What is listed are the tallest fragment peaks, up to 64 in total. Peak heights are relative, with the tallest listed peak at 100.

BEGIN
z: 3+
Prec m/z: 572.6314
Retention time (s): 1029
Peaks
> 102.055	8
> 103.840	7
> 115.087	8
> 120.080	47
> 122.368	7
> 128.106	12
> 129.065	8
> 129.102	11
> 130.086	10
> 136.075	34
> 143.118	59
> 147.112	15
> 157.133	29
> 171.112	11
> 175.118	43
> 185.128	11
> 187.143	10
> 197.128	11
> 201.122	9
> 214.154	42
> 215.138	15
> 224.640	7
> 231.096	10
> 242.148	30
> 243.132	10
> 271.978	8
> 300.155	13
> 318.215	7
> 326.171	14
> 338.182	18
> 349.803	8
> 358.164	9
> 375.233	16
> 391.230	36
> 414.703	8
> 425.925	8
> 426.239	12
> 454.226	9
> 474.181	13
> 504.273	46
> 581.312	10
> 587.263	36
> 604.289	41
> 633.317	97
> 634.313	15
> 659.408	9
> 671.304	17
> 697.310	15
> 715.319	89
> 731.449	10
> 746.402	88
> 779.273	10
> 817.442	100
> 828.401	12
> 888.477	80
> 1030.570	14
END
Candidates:
1. [+57.0215]-IATEDQLAAIEETVR, probability 85%
Mass error: -0.8 ppm
Backbone bonds with an ion: 11 of 14
Observed mass: 1714.872 Da
Explained peaks:
m/z 175.12: y1+
m/z 375.23: y3+
m/z 504.27: y4+
m/z 633.32: y5+
m/z 746.40: y6+
m/z 817.44: y7+
m/z 888.48: y8+
m/z 171.11: b1+
m/z 242.15: b2+
m/z 587.26: b5+
m/z 715.32: b6+
m/z 828.40: b7+
m/z 454.23: b4-H2O+
m/z 697.31: b6-H2O+
m/z 143.12: a1+
m/z 214.15: a2+
m/z 157.13: internal LA-CO
m/z 185.13: internal LA
m/z 201.12: internal TV
m/z 215.14: internal IE-CO
m/z 231.10: internal TE
m/z 243.13: internal IE
m/z 474.18: internal TEDQ
m/z 102.06: Imm-E

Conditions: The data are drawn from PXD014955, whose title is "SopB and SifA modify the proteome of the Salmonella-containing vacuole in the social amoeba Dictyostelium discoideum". Organisms in this study: Dictyostelium discoideum and Salmonella enterica subsp. enterica serovar Typhimurium str. 14028S. Sample conditions: fraction: gel slice 7. Protease: trypsin. Recorded with HCD fragmentation (instrument: Q Exactive).